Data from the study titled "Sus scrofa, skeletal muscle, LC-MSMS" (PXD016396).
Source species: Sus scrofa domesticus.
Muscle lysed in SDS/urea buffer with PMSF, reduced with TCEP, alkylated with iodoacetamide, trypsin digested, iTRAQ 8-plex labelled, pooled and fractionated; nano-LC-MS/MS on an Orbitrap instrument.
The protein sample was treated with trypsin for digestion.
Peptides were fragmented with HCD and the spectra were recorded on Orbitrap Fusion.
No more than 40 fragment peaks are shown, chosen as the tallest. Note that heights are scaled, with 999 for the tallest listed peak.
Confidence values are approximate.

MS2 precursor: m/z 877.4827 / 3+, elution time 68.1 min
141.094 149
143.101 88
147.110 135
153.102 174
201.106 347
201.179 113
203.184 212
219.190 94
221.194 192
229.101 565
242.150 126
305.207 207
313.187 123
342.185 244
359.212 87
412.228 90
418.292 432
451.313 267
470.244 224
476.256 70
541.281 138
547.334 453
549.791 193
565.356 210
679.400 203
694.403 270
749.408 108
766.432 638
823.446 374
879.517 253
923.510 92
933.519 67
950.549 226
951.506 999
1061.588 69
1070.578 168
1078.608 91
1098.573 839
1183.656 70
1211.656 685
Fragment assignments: int. PM-CO 201.106, int. PM 229.101, int. LQ 242.150, int. LQA 313.187, int. LPM 342.185, b1 418.292, y1 451.313, int. PMLQ 470.244, int. PMLQA 541.281, b2 547.334, y2 565.356, y3 679.400, b3 694.403, y4-NH3 749.408, y4 766.432, b4 823.446, y5 879.517, a5 923.510, y6-NH3 933.519, y6 950.549, b5 951.506, y7-NH3 1061.588, a6 1070.578, y7 1078.608, b6 1098.573, a7 1183.656, b7 1211.656
Putative peptide: [+304.2054]-IEFEQFLPMLQAISNNK[+304.2054] (high)
Calculated monoisotopic mass: 2629.4399 Da | Precursor mass error: -5.2 ppm | Cleavages seen: 14 of 16 | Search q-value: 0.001 | Precursor neutral mass: 2629.426 Da | Stretches of unproven order: P8-L10